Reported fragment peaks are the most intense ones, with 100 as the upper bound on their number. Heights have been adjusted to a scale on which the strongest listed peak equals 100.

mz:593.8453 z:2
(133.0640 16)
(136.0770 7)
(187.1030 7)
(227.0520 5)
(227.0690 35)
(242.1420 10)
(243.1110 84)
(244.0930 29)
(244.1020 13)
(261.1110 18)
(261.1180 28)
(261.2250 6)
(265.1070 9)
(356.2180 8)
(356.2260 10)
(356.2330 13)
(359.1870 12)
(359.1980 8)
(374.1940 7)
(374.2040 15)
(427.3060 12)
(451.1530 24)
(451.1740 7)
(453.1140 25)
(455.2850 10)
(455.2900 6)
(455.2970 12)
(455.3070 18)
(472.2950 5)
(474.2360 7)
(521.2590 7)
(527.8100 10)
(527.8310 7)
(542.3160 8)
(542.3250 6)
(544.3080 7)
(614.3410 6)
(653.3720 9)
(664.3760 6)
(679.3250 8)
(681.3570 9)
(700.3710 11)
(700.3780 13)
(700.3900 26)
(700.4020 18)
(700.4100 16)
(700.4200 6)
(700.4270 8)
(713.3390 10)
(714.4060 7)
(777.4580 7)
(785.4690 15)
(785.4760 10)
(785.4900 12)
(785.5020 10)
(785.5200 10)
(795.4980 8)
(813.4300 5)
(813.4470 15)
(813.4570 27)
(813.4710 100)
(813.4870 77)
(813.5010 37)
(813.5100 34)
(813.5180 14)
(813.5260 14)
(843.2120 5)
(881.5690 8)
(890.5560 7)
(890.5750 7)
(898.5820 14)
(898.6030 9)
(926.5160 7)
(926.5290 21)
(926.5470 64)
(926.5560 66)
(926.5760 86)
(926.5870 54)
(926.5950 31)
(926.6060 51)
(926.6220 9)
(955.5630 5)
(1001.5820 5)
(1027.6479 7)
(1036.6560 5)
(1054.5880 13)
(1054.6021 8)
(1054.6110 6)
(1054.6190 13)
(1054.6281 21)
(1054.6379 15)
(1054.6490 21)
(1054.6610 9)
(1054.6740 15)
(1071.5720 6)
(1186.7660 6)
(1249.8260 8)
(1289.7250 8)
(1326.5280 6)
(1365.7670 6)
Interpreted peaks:
  133.06 y_1+
  261.12 y_2+
  374.20 y_3+
  544.31 y_5+
  356.23 b_4+
  455.30 b_5+
  542.33 b_6+
  700.40 b_8+
  813.49 b_9+
  926.58 b_10+
  1054.63 b_11+
  527.81 b_11++
  243.11 y_2-H2O+
  244.09 y_2-NH3+
  813.45 y_8-H2O+
  795.50 b_9-H2O+
  455.29 b_10-NH3++
  427.31 a_5+
  785.49 a_9+
  898.58 a_10+
  359.20 internal-STGL
Sequences that fit:
* KAGVVSTGLIQN (confidence 0.99)
Modified residues: none
Molecular formula: C51H91N15O17
Precursor mass error: +3.6 ppm
Explained intensity: 30%
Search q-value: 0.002
Precursor neutral mass: 1185.676 Da

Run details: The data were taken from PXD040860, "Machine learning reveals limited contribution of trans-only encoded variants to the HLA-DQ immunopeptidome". The origin of the sample is Homo sapiens. Experimental condition: run type: fraction series; strain: IHW09052; material: HLA-homozygous B lymphoblastoid cells; medium: RPMI with 15% fetal bovine serum and sodium pyruvate; extract: HLA-DQ-bound peptides (SPVL3 antibody affinity eluate); fraction: RP-HPLC fraction 18. Enzyme: none (no digestion step). Acquisition was done on TripleTOF 5600.